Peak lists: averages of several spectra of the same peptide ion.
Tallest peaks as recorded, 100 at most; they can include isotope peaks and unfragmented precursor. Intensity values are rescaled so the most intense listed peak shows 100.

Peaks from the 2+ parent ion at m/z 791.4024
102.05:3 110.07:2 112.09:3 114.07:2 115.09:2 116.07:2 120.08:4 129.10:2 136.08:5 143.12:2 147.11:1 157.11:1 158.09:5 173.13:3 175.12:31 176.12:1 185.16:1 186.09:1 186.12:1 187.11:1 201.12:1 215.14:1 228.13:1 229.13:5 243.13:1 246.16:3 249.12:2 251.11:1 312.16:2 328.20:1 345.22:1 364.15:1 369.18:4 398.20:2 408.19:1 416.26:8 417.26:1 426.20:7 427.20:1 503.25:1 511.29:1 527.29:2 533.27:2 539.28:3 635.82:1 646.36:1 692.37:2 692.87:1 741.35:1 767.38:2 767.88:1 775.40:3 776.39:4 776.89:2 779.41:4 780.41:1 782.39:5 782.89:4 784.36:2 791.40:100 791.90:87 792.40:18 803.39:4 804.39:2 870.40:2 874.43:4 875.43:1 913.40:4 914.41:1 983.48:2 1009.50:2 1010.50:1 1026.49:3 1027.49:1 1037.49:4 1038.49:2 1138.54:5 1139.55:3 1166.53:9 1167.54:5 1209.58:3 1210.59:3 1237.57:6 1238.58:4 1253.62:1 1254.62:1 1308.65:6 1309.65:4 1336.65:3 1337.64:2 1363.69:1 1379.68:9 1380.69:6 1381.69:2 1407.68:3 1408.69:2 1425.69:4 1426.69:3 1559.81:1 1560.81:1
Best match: GLGTLM(+15.99)AM(+15.99)TLESVAR - moderate
What each peak is: 791.40 = parent^2 | 791.90 = parent^2 13C | 175.12 = y(1) | 792.40 = parent^2 13C2 | 1379.68 = a(14) | 1380.69 = a(14) 13C | 1308.65 = a(13) | 1237.57 = b(12) | 158.09 = y(1)-NH3 | 229.13 = y(2)-NH3 | 782.39 = parent-H2O^2 | 782.89 = parent-H2O^2 13C | 1309.65 = a(13) 13C | 1238.58 = b(12) 13C | 1209.58 = a(12) | 112.09 = immonium R-NH3 | 1336.65 = b(13) | 246.16 = y(2) | 102.05 = immonium E | 1407.68 = b(14) | 1210.59 = a(12) 13C | 1408.69 = b(14) 13C | 1337.64 = b(13) 13C | 143.12 = a(2) | 1381.69 = a(14) 13C2 | 1253.62 = y(11) | 176.12 = y(1) 13C | 228.13 = b(3) | 345.22 = y(3) | 157.11 = y(1)-H2O | 1254.62 = y(11) 13C | 328.20 = y(3)-NH3

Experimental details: Source organism: Escherichia coli. Fragmentation by HCD.